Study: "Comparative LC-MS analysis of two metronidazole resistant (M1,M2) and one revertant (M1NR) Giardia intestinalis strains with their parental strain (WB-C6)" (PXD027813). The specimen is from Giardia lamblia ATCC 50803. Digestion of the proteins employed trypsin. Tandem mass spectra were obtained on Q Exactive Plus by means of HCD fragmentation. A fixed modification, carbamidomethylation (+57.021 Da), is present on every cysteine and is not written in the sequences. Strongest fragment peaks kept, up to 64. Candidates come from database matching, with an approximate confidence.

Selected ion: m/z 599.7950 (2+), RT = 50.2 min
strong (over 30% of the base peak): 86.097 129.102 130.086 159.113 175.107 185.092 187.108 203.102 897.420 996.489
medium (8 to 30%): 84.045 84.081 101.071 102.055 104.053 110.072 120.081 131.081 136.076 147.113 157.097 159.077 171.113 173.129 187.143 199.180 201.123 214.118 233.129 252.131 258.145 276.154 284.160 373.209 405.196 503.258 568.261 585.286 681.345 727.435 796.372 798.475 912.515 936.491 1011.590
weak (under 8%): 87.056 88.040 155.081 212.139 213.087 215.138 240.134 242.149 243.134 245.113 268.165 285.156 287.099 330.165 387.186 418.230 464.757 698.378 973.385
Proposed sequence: TTVTDLYEEK
Chance of being right: 0.99
Matched intensity: 57%; Source protein: ATP/GTP binding protein (GL50803_0010370, A8B588); Residues: 227-236; Measured neutral mass: 1197.575 Da
Annotation: 84.045 imm E-H2O, 84.081 imm K-NH3, 86.097 imm L/I, 88.040 imm D, 102.055 imm E, 129.102 y1-H2O, 130.086 y1-NH3, 136.076 imm Y, 147.113 y1, 173.129 int TV-CO, 175.107 a2, 185.092 b2-H2O, 201.123 int TV, 203.102 b2, 258.145 y2-H2O, 276.154 y2, 284.160 b3-H2O, 330.165 int TDL, 387.186 y3-H2O, 405.196 y3, 568.261 y4, 681.345 y5, 796.372 y6, 897.420 y7, 996.489 y8